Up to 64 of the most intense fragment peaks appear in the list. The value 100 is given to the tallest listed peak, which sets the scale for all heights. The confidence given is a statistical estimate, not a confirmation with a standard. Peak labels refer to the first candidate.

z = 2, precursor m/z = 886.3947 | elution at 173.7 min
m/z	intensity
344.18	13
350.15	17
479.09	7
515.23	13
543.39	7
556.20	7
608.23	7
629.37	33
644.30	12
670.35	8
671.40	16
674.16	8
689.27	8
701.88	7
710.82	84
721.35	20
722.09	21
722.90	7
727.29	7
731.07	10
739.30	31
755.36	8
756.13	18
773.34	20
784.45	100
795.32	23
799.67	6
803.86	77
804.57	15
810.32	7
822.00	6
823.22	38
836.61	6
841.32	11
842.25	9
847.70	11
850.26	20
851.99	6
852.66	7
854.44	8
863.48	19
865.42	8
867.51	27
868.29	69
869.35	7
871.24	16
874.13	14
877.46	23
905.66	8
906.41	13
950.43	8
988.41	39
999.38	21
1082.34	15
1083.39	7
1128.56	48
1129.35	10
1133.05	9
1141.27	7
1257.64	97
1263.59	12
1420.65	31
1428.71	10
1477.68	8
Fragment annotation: 515.23 [y4] | 644.30 [y5 +E] | 773.34 [y6 +E] | 988.41 [y8 +TN] | 1428.71 [y12] | 344.18 [b1 +[TMT6plex]-N] | 556.20 [b3 +PD] | 671.40 [b4 +D] | 784.45 [b5 +I] | 999.38 [b7 +TN] | 1128.56 [b8 +E] | 1257.64 [b9 +E] | 1420.65 [b10 +Y] | 1477.68 [b11 +G] | 755.36 [y6-H2O] | 867.51 [b6-H2O] | 877.46 [prec-H2O(2+)]
Interpretation: [TMT6plex]-NPDDITNEEYGEF - 99%
Modifications: a TMT 6/10/11-plex tag on the N-terminus; Bond coverage: 9 of 12; Neutral mass: 1770.775 Da; Specificity: one end was not made by the enzyme; Stretches of unproven order: P2-D3, T6-N7, E12-F13

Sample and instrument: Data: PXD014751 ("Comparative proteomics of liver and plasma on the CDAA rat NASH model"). The sample was obtained from Rattus norvegicus. Recorded for this sample: strain: Han Wistar (RjHan:WI); time: 12 weeks on diet; diet: CDAA and CSAA animals mixed in one TMT plex. The peptides come from proteins digested with trypsin. Acquisition: CID on Orbitrap Fusion Lumos. Fragments were measured at unit resolution, so match them within 0.5 m/z.